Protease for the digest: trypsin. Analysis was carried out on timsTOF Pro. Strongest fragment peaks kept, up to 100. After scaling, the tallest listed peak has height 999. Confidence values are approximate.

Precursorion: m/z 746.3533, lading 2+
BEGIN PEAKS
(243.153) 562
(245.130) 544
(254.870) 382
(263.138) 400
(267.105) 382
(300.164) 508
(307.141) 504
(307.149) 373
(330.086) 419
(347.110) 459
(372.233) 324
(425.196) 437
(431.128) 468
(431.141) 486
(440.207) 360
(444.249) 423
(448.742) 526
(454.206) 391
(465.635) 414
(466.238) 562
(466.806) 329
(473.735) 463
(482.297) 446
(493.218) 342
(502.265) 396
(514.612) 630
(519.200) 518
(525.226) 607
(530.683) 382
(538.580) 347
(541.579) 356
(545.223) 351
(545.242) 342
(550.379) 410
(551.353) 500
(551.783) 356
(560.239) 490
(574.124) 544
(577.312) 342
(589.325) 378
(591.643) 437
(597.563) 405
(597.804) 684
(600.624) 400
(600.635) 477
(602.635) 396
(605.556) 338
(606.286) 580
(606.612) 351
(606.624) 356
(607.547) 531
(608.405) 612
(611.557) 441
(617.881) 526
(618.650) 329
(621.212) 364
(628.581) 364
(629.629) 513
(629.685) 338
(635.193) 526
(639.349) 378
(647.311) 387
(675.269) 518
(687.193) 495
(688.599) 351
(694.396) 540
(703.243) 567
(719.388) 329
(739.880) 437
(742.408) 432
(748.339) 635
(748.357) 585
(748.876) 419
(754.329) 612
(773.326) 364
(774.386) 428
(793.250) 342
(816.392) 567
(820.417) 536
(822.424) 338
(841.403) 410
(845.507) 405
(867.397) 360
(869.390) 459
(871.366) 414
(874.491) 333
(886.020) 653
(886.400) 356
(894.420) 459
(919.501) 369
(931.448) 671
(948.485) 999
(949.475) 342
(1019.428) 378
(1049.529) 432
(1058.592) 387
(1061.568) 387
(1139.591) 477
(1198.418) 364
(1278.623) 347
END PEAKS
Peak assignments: 307.141 -> y2 +C[Carbamidomethyl]K, 493.218 -> y3 +W, 719.388 -> y5 +LI, 820.417 -> y6 +T, 948.485 -> y7 +Q, 1061.568 -> y8 +L, 431.141 -> b4, 773.326 -> b7 +LQT, 886.400 -> b8 +L, 931.448 -> y7-NH3, 466.238 -> y7-NH3²⁺, 869.390 -> b8-NH3
Peptide: C[Pyro-carbamidomethyl]GVMLQTLIWC[Carbamidomethyl]K (prob. 35%)
Neutral mass: 1490.692 Da